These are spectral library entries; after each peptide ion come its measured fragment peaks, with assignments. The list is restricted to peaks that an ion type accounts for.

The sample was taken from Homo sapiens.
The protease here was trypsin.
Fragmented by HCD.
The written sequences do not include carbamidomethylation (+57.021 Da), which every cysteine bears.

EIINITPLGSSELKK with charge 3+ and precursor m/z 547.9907
129.103	9	y1-H2O
147.114	10	y1
200.141	25	int. IN-CO
215.140	66	a2
225.125	10	b2-H2O
228.136	56	int. IN
243.135	18	b2
329.182	16	int. NIT
442.269	11	int. INIT
479.785	80	y9(2+)
530.310	53	y10(2+)
635.363	10	y12-NH3(2+)
643.873	22	y12(2+)
748.426	41	y7
861.518	18	y8
958.568	100	y9
1059.613	28	y10
Reliability: confident, 99%

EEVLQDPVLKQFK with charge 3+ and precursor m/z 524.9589
101.071	35	imm. Q
102.055	47	a1
120.081	100	imm. F
129.102	81	y1-H2O
130.087	29	y1-NH3
147.113	46	y1
231.095	45	a2
241.082	40	b2-H2O
259.091	36	b2
312.154	32	int. DPV
340.150	29	b3-H2O
430.273	33	y7(2+)
543.307	32	y9-NH3(2+)
550.334	38	y4
663.417	50	y5
859.541	70	y7
974.569	34	y8
Reliability: confident, 99%

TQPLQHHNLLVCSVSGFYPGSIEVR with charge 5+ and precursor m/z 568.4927
230.113	24	b2
274.186	16	y2
292.128	20	int. SGF
370.208	6	y7-H2O(2+)
379.213	30	y7(2+)
403.229	18	y3
460.745	6	y8(2+)
478.736	7	b8(2+)
516.314	8	y4
535.280	28	b9(2+)
591.822	32	b10(2+)
603.346	15	y5
641.355	25	b11(2+)
660.366	35	y6
721.371	8	b12(2+)
727.363	5	int. PLQHHN
739.409	16	y7-H2O
755.882	12	b13-H2O(2+)
757.418	100	y7
764.887	7	b13(2+)
877.442	5	b16-H2O(2+)
920.482	12	y8
1182.636	5	b10
1211.604	4	y11
Reliability: confident, 99%